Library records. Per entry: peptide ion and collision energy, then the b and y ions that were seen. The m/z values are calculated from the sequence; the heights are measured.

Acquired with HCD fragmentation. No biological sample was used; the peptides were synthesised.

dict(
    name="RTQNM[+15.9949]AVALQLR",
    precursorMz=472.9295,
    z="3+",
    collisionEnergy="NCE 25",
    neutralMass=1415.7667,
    productMz=np.array([175.12, 208.63, 250.63, 258.16, 265.18, 288.20, 300.70, 324.15, 350.23, 359.67, 386.21, 409.20, 416.26, 444.72, 459.27, 500.26, 501.26, 516.29, 529.35, 600.38, 647.29, 699.45, 718.33, 770.49, 817.40, 888.44, 917.52, 1001.52]),
    rel_int=np.array([2, 1, 5, 1, 2, 4, 2, 66, 2, 25, 5, 7, 13, 3, 1, 20, 4, 1, 27, 100, 18, 32, 41, 14, 7, 4, 1, 1]),
    ann=["y1+", "y3++", "b4++", "b2+", "y4++", "y2+", "y5++", "b5++", "y6++", "b6++", "b3+", "b7++", "y3+", "b8++", "y8++", "b4+", "b9++", "y9++", "y4+", "y5+", "b5+", "y6+", "b6+", "y7+", "b7+", "b8+", "y8+", "b9+"]
)

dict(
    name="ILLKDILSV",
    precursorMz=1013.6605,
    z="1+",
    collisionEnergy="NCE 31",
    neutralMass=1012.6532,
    productMz=np.array([227.18, 340.26, 468.35, 583.38, 674.41, 696.47, 787.49, 809.55, 896.58]),
    rel_int=np.array([44, 13, 10, 100, 22, 81, 10, 41, 12]),
    ann=["b2+", "b3+", "b4+", "b5+", "y6+", "b6+", "y7+", "b7+", "b8+"]
)

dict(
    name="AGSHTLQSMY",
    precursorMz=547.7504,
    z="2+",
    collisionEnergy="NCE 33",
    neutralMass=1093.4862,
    productMz=np.array([182.08, 216.10, 313.12, 348.18, 353.16, 391.69, 454.20, 567.29, 695.35, 782.38, 913.42]),
    rel_int=np.array([100, 4, 15, 3, 9, 11, 25, 40, 29, 63, 9]),
    ann=["y1+", "b3+", "y2+", "b7++", "b4+", "b8++", "b5+", "b6+", "b7+", "b8+", "b9+"]
)

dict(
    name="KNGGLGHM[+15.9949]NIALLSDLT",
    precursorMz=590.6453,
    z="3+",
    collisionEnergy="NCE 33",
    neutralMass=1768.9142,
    productMz=np.array([120.07, 233.15, 243.15, 300.17, 332.68, 348.18, 357.19, 406.20, 435.21, 463.22, 470.27, 519.76, 527.29, 548.29, 555.28, 611.82, 664.35, 668.36, 711.88, 769.39, 811.39, 825.94, 925.43, 1038.51, 1109.55, 1222.64]),
    rel_int=np.array([42, 11, 2, 1, 3, 1, 1, 4, 1, 15, 2, 23, 2, 1, 84, 100, 4, 27, 5, 29, 2, 1, 1, 3, 3, 2]),
    ann=["y1+", "y2+", "b2+", "b3+", "b7++", "y3+", "b4+", "b8++", "y4+", "b9++", "b5+", "b10++", "b6+", "y5+", "b11++", "b12++", "b7+", "b13++", "b14++", "b15++", "b8+", "b16++", "b9+", "b10+", "b11+", "b12+"]
)

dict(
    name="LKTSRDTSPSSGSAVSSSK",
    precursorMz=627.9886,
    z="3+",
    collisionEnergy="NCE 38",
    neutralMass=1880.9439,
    productMz=np.array([147.11, 234.14, 242.19, 321.18, 408.21, 445.24, 497.25, 507.28, 578.31, 609.31, 665.35, 688.34, 722.37, 770.37, 802.44, 809.40, 820.89, 884.94, 889.47, 896.43, 993.48]),
    rel_int=np.array([22, 30, 18, 31, 62, 6, 17, 27, 21, 7, 22, 6, 37, 15, 7, 42, 100, 14, 33, 42, 26]),
    ann=["y1+", "y2+", "b2+", "y3+", "y4+", "b8++", "y11++", "y5+", "y6+", "b12++", "y7+", "b14++", "y8+", "y16++", "b7+", "y9+", "y17++", "y18++", "b8+", "y10+", "y11+"]
)

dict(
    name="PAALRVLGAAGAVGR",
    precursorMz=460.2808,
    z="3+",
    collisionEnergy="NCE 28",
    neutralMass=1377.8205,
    productMz=np.array([169.10, 175.12, 201.63, 230.14, 232.14, 240.13, 255.16, 265.66, 301.17, 304.70, 331.21, 353.22, 361.24, 389.75, 402.25, 425.27, 459.27, 460.79, 489.30, 509.32, 513.81, 524.82, 530.30, 570.35, 601.34, 605.87, 608.39, 641.39, 658.36, 721.47, 771.45, 778.49, 849.53, 870.52, 920.57, 977.59, 1048.63]),
    rel_int=np.array([13, 2, 1, 1, 2, 4, 2, 3, 1, 4, 5, 1, 5, 4, 5, 9, 22, 9, 3, 1, 4, 1, 10, 9, 2, 81, 2, 100, 9, 1, 2, 4, 5, 1, 1, 1, 1]),
    ann=["b2+", "y1+", "y4++", "y5++", "y2+", "b3+", "b5++", "y6++", "y7++", "b6++", "y3+", "b4+", "b7++", "b8++", "y4+", "b9++", "y5+", "b10++", "b11++", "b5+", "y11++", "b12++", "y6+", "y12++", "y7+", "y13++", "b6+", "y14++", "y8+", "b7+", "y9+", "b8+", "b9+", "y10+", "b10+", "b11+", "b12+"]
)

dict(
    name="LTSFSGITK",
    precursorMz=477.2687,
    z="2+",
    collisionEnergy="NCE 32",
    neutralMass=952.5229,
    productMz=np.array([147.11, 215.14, 248.16, 418.27, 505.30, 652.37, 739.40, 807.42, 840.45]),
    rel_int=np.array([35, 36, 28, 10, 35, 26, 100, 5, 49]),
    ann=["y1+", "b2+", "y2+", "y4+", "y5+", "y6+", "y7+", "b8+", "y8+"]
)

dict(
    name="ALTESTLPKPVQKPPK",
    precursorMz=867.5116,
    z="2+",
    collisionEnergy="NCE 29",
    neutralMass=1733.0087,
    productMz=np.array([147.11, 185.13, 244.17, 286.18, 341.22, 415.22, 469.31, 502.25, 509.82, 566.37, 597.37, 603.30, 660.41, 716.38, 724.93, 745.93, 775.45, 793.49, 813.44, 831.99, 921.59, 1018.64, 1131.72, 1137.65, 1232.77, 1265.71, 1319.80, 1393.80, 1448.85, 1549.89]),
    rel_int=np.array([7, 11, 21, 7, 100, 7, 11, 3, 1, 2, 1, 7, 5, 5, 7, 10, 19, 21, 5, 1, 2, 69, 10, 1, 6, 4, 8, 37, 2, 2]),
    ann=["y1+", "b2+", "y2+", "b3+", "y3+", "b4+", "y4+", "b5+", "y9++", "y10++", "y5+", "b6+", "y12++", "b7+", "y13++", "b14++", "y14++", "y7+", "b8+", "y15++", "y8+", "y9+", "y10+", "b11+", "y11+", "b12+", "y12+", "b13+", "y13+", "y14+"]
)

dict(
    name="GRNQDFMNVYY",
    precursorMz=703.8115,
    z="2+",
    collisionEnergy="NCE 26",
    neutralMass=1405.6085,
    productMz=np.array([182.08, 328.17, 345.14, 359.67, 425.19, 444.21, 456.23, 482.21, 531.74, 558.26, 571.26, 613.27, 689.30, 718.33, 836.36, 849.37, 963.41, 1062.48, 1225.54]),
    rel_int=np.array([12, 1, 58, 1, 2, 2, 1, 21, 44, 1, 6, 6, 1, 8, 1, 13, 38, 100, 11]),
    ann=["y1+", "b3+", "y2+", "b6++", "b7++", "y3+", "b4+", "b8++", "b9++", "y4+", "b5+", "b10++", "y5+", "b6+", "y6+", "b7+", "b8+", "b9+", "b10+"]
)